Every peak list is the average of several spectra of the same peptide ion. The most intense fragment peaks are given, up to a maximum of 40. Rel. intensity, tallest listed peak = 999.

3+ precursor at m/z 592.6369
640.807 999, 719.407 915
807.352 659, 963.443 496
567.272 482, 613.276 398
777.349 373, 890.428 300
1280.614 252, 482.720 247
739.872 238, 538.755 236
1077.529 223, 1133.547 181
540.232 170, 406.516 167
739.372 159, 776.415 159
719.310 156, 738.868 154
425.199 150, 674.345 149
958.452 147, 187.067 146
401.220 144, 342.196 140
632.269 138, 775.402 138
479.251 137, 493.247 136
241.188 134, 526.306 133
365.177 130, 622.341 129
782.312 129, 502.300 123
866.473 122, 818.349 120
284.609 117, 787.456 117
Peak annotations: {"y3 +YDK": 425.199, "y5 +ST": 613.276, "y7 +GH": 807.352, "y9 +GV": 963.443, "y10++ +I": 538.755, "y11 +G": 1133.547, "y11++": 567.272, "y12 +F": 1280.614, "y12++": 640.807, "y14++ +PV": 738.868, "b2 +EG": 187.067, "y14++ isotope": 739.372, "y14++ 2nd isotope": 739.872}
Potential peptides:
1) EGLPVFGIGVGHSTYDK: 0.99
PTMs: none; Molecular formula: C81H122N20O25; Theoretical neutral mass: 1774.8890 Da; Cleavages seen: 9 of 16

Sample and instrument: The sample was obtained from Zea mays. The peptide ions were fragmented by CID.